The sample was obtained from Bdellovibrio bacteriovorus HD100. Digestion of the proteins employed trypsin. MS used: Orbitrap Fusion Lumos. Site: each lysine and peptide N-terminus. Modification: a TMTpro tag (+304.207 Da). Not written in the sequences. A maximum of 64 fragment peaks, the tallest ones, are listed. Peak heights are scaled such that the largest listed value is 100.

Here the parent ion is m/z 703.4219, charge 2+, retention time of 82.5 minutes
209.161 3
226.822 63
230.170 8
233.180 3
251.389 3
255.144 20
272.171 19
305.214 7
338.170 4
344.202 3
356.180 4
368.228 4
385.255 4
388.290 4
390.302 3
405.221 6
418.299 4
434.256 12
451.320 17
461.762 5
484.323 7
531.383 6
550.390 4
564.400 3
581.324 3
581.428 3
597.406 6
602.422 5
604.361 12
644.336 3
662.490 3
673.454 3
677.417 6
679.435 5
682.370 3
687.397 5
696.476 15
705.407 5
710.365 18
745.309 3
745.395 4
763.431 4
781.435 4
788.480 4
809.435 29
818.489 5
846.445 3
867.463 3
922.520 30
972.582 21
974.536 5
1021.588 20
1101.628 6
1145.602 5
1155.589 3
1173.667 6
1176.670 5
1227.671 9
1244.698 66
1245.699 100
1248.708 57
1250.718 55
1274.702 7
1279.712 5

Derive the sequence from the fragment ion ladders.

Precursor record: m/z 703.4219 | charge 2+ | neutral mass 1404.829 Da.

Reading from the C-terminal end, the y series starts at water plus a proton (19.018):
y2 272.171: +253.153 = a gap consistent with P + R
y3 385.255: +113.084 = L/I
y4 484.323: +99.068 = V
y5 597.406: +113.083 = L/I
y6 696.476: +99.070 = V
y8 972.582: +276.106 = a gap consistent with E + F
Whole peptide (MH+) minus the last y ion: 433.25 = E with the terminal +304.21

b series read N-terminus first; origin at a proton (1.007):
b1 434.256: +433.249 = E with the terminal +304.21
b2 581.324: +147.068 = F
b3 710.365: +129.041 = E
b4 809.435: +99.070 = V
b5 922.520: +113.085 = L/I
b6 1021.588: +99.068 = V
From the last b ion to the whole peptide (MH+ - H2O): 366.24 = a gap, left open

These steps get as far as EFEVLVL[253.153 Da], leaving the gaps open. Mass does not tell L from I, so L stands for either.

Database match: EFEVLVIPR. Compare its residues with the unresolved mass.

253.153 Da is PR, whose residues add up to 253.154.
Its calculated mass is 1404.830 Da, and the precursor gives 1404.829.

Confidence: near certain
What each peak is:
| m/z | ion |
|---|---|
| 272.171 | y_2 |
| 385.255 | y_3 |
| 484.323 | y_4 |
| 597.406 | y_5 |
| 696.476 | y_6 |
| 972.582 | y_8 |
| 434.256 | b_1 |
| 581.324 | b_2 |
| 710.365 | b_3 |
| 809.435 | b_4 |
| 922.520 | b_5 |
| 1021.588 | b_6 |
| 255.144 | y_2-17 |
| 368.228 | y_3-17 |
| 682.370 | a_3 |
| 781.435 | a_4 |
| 305.214 | cleaved tag |